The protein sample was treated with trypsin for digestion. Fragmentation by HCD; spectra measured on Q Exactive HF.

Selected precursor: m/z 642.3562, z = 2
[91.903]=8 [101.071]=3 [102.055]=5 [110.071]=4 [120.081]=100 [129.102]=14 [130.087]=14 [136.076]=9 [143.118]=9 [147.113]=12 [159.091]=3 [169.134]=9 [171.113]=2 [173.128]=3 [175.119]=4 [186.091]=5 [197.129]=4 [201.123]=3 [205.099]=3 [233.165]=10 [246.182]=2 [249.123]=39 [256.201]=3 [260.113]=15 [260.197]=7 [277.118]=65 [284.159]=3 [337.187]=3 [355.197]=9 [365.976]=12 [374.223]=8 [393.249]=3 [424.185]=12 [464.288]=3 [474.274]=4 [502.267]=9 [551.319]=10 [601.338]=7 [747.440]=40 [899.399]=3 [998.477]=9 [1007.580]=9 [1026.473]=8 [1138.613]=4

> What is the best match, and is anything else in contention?
FEFLPVSAFVK
Reliability: near certain

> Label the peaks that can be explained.
F immonium 120.081, b2 277.118, y7 747.440, a2 249.123, y1-NH3 130.087, y1-H2O 129.102, y1 147.113, b3 424.185, y5 551.319, internal-PVSAF 502.267, internal-PV-CO 169.134, internal-PVSA 355.197, y7^2+ 374.223, internal-PVSAFV 601.338, E immonium 102.055, internal-PV 197.129, y3 393.249, y4 464.288, internal-PVS 284.159, y2 246.182

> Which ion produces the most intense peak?
At m/z 120.081 the ion is F immonium, which denotes the immonium ion of phenylalanine.

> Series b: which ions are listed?
b2 and b3.